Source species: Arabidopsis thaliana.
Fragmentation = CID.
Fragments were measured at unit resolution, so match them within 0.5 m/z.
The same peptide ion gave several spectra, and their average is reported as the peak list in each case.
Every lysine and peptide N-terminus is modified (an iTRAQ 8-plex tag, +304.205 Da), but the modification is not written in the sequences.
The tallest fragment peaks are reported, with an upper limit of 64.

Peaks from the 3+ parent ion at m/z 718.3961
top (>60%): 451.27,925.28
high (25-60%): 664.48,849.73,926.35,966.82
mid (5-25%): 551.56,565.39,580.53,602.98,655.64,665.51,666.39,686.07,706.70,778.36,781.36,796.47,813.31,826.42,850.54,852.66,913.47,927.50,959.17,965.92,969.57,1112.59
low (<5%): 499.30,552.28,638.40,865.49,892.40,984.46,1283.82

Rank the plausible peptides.
VFDFLGEQSDFLK 99%

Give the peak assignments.
451.27 -> y1; 826.42 -> y4; 913.47 -> y5; 813.31 -> b4; 1112.59 -> b7; 664.48 -> b9++; 638.40 -> a3